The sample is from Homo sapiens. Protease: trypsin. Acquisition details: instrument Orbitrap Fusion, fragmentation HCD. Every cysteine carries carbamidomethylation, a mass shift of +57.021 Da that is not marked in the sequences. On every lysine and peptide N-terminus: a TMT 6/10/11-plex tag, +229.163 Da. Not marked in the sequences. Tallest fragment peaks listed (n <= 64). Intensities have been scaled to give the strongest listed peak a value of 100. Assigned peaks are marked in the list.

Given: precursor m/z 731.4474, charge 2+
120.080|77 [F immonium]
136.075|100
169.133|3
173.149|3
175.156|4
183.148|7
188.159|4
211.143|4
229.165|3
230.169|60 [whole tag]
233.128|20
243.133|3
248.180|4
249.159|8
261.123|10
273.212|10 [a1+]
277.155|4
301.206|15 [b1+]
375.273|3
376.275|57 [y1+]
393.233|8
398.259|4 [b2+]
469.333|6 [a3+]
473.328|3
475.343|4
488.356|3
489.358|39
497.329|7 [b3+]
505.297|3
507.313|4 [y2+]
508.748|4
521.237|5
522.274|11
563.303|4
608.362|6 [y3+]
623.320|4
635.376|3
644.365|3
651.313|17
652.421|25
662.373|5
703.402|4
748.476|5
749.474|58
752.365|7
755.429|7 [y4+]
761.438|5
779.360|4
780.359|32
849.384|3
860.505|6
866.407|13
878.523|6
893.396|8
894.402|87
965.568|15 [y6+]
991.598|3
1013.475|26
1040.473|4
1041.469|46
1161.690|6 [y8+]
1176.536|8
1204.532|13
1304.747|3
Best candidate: APVPLFTMK, 0.99
Theoretical neutral mass: 1460.8831 Da
Precursor mass error: -1.9 ppm
Bonds covered: 7 of 8
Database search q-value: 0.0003
Protein match: Kinesin-like protein KIF18B (KIF18B, Q86Y91)
Precursor neutral mass: 1460.880 Da
Stretches of unproven order: P4-L5